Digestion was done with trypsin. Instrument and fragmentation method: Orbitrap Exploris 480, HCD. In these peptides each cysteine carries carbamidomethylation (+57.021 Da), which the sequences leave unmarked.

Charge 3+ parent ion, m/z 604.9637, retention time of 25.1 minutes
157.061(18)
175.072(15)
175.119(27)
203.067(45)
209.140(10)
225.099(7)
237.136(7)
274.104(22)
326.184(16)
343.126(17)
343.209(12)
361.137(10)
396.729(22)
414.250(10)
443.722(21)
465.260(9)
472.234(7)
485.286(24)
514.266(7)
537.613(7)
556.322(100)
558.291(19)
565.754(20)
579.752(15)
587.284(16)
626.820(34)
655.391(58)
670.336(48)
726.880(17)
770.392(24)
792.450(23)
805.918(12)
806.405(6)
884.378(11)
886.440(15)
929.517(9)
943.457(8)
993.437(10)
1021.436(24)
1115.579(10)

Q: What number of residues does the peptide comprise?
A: Peptide length = 18 residues.

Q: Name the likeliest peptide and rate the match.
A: SDASLSHGEHHVAAAPAR, probability 0.99

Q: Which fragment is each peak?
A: a2 175.072; y1 175.119; b2 203.067; internal-HV-CO 209.140; internal-SH 225.099; internal-HV 237.136; b3 274.104; y3-NH3 326.184; b4-H2O 343.126; y3 343.209; b4 361.137; y8++ 396.729; y4 414.250; y9++ 465.260; y5 485.286; y16+++ 537.613; y6 556.322; y11++ 558.291; b11++ 579.752; y12++ 626.820; y7 655.391; y13++ 670.336; y14++ 726.880; y15++ 770.392; y8 792.450; y16++ 805.918; b9 884.378; y9 929.517; a10 993.437; b10 1021.436; y11 1115.579